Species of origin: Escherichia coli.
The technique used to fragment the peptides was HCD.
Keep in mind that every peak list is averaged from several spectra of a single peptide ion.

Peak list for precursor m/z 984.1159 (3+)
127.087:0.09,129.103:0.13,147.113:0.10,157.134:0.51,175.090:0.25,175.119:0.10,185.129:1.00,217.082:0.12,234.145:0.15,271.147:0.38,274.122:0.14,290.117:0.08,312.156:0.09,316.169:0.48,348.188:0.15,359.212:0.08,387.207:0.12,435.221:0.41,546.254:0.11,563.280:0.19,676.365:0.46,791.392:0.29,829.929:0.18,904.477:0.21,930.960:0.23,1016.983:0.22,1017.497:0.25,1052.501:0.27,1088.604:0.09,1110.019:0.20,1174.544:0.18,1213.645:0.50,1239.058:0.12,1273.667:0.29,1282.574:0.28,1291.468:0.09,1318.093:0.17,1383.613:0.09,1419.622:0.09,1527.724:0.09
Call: IAMASEEDAGDSDNRN[Deamidated]GQALLDLQSNSK
ID confidence: highly likely
Could also be: IAMASEEDAGDSDN[Deamidated]RNGQALLDLQSNSK - less likely
The fragments leave the site open.
Modifications: deamidation on N16 | Calculated monoisotopic mass: 2949.3258 Da | Explained intensity: 86% | Source protein: Flagellar hook-associated protein 1 (flgK, P33235) | Protein's organism: Escherichia coli | Order taken from the database: I1-A2, G10-D11, S12-D13, N14-N16, G17-Q18, A19-L20
Peak annotations, assuming the first: {"y1+": 147.113, "y2+": 234.145, "y3+": 348.188, "y4+": 435.221, "y5+": 563.280, "y6+": 676.365, "y7+": 791.392, "y8+": 904.477, "y10+": 1088.604, "y12+": 1273.667, "y15++": 829.929, "y17++": 930.960, "y19++": 1016.983, "y20++": 1052.501, "y21++": 1110.019, "y22++": 1174.544, "y23++": 1239.058, "y24++": 1282.574, "y25++": 1318.093, "y26++": 1383.613, "b2+": 185.129, "b3+": 316.169, "b4+": 387.207, "y1-H2O+": 129.103, "y5-NH3+": 546.254, "a2+": 157.134, "a4+": 359.212, "int. SE": 217.082, "int. NR": 271.147, "int. AMA": 274.122, "int. MAS": 290.117, "y19++ 13C": 1017.497}